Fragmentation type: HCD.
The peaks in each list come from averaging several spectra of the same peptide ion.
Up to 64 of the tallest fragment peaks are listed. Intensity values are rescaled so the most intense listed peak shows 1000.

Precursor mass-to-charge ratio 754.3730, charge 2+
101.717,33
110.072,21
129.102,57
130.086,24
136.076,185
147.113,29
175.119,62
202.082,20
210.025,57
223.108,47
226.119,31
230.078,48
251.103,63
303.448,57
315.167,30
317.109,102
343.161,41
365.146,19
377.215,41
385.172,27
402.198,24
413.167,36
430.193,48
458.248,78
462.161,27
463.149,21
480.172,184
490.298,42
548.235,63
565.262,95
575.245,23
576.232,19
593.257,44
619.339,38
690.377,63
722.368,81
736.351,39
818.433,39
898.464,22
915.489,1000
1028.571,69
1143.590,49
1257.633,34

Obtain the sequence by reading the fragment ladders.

With a charge of 2+, the precursor at m/z 754.3730 amounts to 1506.731 Da as a neutral molecule.

Here is the y series, read from the C-terminus and starting from water plus a proton (19.018):
y1 175.119: +156.101 = R
y3 377.215: +202.096 = a gap that may be A + M, or C + V, or T + T (this step gives no order)
y4 490.298: +113.083 = L/I
y5 619.339: +129.041 = E
y6 690.377: +71.038 = A
y7 818.433: +128.056 = Q
y8 915.489: +97.056 = P
y9 1028.571: +113.082 = L/I
y10 1143.590: +115.019 = D
y11 1257.633: +114.043 = N
Between the last y ion and the whole peptide (MH+): 250.11 = a gap that may be S + Y (this step gives no order)

b fragments, read from the N-terminus, starting with one proton (1.007):
b2 251.103: +250.096 = a gap that may be C + F, or S + Y (this step gives no order)
b3 365.146: +114.043 = N
b4 480.172: +115.026 = D
b5 593.257: +113.085 = L/I

Result: (250.096 Da)NDLPQAEL(202.096 Da)R, incomplete where a mass is shown. Read L as L or I.

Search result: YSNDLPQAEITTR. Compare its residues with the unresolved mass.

YS weighs 250.095, for the gap of 250.096.
TT weighs 202.095, for the gap of 202.096.
The peptide's calculated mass is 1506.731 Da.

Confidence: 0.99
Peak annotations: y1 +R at 175.119 | y3 +TT at 377.215 | y4 +I at 490.298 | y5 +E at 619.339 | y6 +A at 690.377 | y7 +Q at 818.433 | y8 +P at 915.489 | y8++ at 458.248 | y9 +L at 1028.571 | y10 +D at 1143.590 | y11 +N at 1257.633 | b2 +YS at 251.103 | b3 +N at 365.146 | b4 +D at 480.172 | b5 +L at 593.257 | y8-NH3 at 898.464 | b4-H2O at 462.161 | b4-NH3 at 463.149 | b5-H2O at 575.245 | b5-NH3 at 576.232 | a2 at 223.108 | a5 at 565.262 | internal SN at 202.082 | internal PQ at 226.119 | internal ND at 230.078 | internal SND at 317.109 | internal NDL at 343.161 | internal SNDL at 430.193 | Y immonium at 136.076